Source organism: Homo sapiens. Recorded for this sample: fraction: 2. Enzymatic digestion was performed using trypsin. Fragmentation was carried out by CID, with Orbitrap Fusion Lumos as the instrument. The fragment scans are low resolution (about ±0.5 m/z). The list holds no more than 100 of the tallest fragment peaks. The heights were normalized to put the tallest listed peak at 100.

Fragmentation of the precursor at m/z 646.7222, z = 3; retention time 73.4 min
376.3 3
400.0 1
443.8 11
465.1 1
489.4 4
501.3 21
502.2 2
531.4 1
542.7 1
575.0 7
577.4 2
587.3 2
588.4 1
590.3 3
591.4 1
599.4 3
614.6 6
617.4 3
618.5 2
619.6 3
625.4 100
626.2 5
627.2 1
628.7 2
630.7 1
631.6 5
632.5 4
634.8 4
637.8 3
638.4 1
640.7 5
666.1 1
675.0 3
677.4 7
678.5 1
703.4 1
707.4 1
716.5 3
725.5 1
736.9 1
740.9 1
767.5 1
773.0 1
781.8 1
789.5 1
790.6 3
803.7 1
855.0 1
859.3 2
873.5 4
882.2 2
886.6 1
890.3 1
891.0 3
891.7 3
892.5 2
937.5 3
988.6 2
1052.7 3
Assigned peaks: [(376.3, "y1"), (443.8, "b4^2"), (489.4, "y2"), (501.3, "b5^2"), (575.0, "b6^2"), (587.3, "b1"), (590.3, "y3"), (591.4, "y3+i"), (675.0, "b8^2"), (677.4, "y4"), (678.5, "y4+i"), (790.6, "y5"), (937.5, "y6"), (1052.7, "y7")]
Leading candidate: [TMT6plex]-K[TMT6plex]ALDDM[Oxidation]ISTLK[TMT6plex]
Assignment confidence: 0.99
PTMs: a TMT 6/10/11-plex tag on the N-terminus, a TMT 6/10/11-plex tag on K1, oxidation on M6 and a TMT 6/10/11-plex tag on K11
Mass error: -1.5 ppm
Intensity explained: 27%
Residues whose order the peaks leave open: A2-D4